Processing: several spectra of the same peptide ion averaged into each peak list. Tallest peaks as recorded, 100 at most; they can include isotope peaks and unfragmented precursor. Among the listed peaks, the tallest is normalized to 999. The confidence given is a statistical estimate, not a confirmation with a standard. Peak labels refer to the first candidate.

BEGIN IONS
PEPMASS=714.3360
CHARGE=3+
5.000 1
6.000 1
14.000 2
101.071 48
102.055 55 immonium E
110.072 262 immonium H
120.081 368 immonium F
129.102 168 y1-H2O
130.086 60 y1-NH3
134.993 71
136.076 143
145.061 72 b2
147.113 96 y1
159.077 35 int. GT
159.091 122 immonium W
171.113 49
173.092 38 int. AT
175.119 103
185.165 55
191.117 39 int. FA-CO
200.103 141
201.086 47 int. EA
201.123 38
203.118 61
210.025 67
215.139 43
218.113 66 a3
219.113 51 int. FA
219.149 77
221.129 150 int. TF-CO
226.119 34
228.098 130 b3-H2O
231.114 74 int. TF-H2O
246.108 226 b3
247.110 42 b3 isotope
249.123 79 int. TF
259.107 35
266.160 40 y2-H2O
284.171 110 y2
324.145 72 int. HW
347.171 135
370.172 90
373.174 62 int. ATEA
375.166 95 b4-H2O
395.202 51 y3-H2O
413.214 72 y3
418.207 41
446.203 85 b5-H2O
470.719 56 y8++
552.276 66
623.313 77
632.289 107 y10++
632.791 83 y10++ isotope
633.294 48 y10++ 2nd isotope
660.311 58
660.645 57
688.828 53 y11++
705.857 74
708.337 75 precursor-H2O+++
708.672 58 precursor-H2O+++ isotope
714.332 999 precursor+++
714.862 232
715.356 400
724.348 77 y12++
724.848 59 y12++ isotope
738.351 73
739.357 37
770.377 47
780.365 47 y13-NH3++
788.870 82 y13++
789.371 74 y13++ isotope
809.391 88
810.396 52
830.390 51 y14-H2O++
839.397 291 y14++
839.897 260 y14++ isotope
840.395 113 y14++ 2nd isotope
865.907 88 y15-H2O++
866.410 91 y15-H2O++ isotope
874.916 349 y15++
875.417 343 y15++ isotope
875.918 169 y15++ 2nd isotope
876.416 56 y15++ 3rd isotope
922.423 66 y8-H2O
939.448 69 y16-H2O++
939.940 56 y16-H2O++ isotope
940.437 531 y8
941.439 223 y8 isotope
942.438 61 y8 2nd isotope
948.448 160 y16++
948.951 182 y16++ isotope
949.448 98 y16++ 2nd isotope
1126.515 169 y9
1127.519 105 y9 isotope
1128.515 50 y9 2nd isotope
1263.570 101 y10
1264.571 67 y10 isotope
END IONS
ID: SGTFATEAIHWPESVDEHK [0.99]
Explained intensity: 77% | Bonds covered: 13 of 18

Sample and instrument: Sample source (organism): Escherichia coli. Tandem mass spectra were obtained by HCD.